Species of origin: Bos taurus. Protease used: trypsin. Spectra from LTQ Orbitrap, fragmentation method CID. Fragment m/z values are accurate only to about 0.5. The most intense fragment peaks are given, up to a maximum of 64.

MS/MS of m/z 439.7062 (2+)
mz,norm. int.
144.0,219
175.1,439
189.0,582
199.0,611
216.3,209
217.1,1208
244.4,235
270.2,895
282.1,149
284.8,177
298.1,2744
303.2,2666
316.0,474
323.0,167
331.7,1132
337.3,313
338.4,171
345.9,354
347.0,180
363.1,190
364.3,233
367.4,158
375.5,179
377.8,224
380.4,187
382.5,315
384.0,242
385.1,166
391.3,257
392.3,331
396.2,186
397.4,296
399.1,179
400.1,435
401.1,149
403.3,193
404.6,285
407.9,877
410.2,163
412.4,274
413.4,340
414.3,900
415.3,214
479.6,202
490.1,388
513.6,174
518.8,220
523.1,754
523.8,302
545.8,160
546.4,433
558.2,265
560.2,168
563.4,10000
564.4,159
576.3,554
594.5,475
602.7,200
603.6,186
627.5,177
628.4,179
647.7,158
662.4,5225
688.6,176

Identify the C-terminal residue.
Arginine, written R.

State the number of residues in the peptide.
Residues: 7.

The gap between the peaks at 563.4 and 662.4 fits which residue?
The observed gap, 99.0, agrees with the residue mass of valine (V), 99.1.

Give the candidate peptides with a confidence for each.
DTVMEQR [0.98]

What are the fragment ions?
{"175.1": "y_1+", "303.2": "y_2+", "563.4": "y_4+", "662.4": "y_5+", "331.7": "y_5++", "217.1": "b_2+", "576.3": "b_5+", "414.3": "y_3-H2O+", "546.4": "y_4-NH3+", "298.1": "b_3-H2O+", "415.3": "y_3-H2O+ isotope", "564.4": "y_4+ isotope"}